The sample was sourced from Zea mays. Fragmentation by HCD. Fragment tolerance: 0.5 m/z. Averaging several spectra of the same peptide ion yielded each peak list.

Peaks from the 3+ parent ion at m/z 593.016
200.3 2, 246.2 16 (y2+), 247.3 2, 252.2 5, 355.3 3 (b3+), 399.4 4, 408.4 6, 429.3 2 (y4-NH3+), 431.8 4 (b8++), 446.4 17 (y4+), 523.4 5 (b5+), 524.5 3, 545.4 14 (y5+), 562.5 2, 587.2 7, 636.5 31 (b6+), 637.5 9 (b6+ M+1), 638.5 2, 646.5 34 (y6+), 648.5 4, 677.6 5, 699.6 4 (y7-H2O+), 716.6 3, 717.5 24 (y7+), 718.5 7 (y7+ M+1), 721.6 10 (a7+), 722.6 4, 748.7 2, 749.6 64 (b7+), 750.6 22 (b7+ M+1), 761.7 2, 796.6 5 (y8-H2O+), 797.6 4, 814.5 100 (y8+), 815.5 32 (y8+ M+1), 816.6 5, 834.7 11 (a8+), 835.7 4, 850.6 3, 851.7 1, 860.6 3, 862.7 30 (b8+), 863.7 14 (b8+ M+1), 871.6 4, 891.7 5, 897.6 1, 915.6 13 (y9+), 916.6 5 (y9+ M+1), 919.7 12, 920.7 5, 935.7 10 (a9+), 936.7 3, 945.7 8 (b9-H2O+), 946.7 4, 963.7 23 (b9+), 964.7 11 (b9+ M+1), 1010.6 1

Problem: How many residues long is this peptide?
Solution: Its length is 17 residues.

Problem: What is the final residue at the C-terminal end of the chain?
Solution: It is arginine (R).

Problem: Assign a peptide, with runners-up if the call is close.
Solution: TPRPALLLTPATVAEAR
Estimated confidence: high, 99%

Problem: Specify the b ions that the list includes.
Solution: b3, b5, b6, b7, b8 and b9.

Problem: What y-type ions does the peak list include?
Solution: y2, y4, y5, y6, y7, y8 and y9.

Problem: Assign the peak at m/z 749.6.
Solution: mz=749.6; ion=b7+; description=the first 7 residues (TPRPALL), charge 1+